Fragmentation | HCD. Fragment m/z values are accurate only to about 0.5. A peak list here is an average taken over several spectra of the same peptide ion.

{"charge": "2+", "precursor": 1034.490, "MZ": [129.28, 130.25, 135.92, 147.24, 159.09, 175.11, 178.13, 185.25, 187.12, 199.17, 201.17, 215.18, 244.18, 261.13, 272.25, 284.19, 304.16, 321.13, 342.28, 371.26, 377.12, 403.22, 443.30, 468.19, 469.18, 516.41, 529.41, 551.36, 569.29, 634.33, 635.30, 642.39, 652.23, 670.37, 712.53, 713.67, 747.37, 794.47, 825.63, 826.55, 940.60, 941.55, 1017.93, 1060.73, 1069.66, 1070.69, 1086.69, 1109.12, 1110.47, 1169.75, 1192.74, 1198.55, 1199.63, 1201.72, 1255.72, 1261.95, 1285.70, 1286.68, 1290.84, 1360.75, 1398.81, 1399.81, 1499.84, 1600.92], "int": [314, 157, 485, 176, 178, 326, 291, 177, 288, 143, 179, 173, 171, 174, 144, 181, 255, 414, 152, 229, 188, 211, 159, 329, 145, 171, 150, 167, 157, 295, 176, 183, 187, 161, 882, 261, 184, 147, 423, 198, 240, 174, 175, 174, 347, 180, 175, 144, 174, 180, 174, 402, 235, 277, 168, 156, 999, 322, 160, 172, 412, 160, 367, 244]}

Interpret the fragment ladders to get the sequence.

Taking the precursor at m/z 1034.490 with its charge of 2+, we get a neutral mass of 2066.965 Da.

y series from the C-terminal end, starting value H2O + H+ (19.018):
y1 175.11: +156.09 = R
y2 304.16: +129.05 = E
y3 403.22: +99.06 = V
y4 516.41: +113.19 = L/I
y6 712.53: +196.12 = a gap that could be P + V
y7 825.63: +113.10 = L/I
y8 940.60: +114.97 = D
y9 1069.66: +129.06 = E
y10 1198.55: +128.89 = E
y11 1285.70: +87.15 = S
y12 1398.81: +113.11 = L/I
y13 1499.84: +101.03 = T
y14 1600.92: +101.08 = T
Subtracting the last y ion from MH+: 467.05 = a gap (residues unknown)

The b ladder begins at 1.007 (a proton) and is read from the N-terminus:
b 321.13: +320.12 = a gap (residues unknown)
b 468.19: +147.06 = F
b 569.29: +101.10 = T
b 670.37: +101.08 = T

These steps get as far as <gap 320.12>FTTLSEEDL<gap 196.12>LVER, leaving the gaps open. Each L may be isoleucine.

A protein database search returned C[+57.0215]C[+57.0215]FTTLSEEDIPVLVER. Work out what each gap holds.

320.12 = C[+57.0215]C[+57.0215] (calculated 320.061)
196.12 = PV (calculated 196.121)
The peptide's calculated mass is 2066.965 Da.

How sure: 99%
Assignments:
ion	m/z
y1 +R	175.11
y2 +E	304.16
y3 +V	403.22
y4 +L	516.41
y6 +PV	712.53
y7 +I	825.63
y8 +D	940.60
y9 +E	1069.66
y10 +E	1198.55
y11 +S	1285.70
y12 +L	1398.81
y13 +T	1499.84
y14 +T	1600.92
b2 +C[+57.0215]C[+57.0215]	321.13
b3 +F	468.19
b4 +T	569.29
b5 +T	670.37
b4-H2O	551.36
b5-H2O	652.23
b9-H2O	1110.47
y6 iso1	713.67
y7 iso1	826.55
y8 iso1	941.55
y9 iso1	1070.69
y10 iso1	1199.63
y11 iso1	1286.68
y12 iso1	1399.81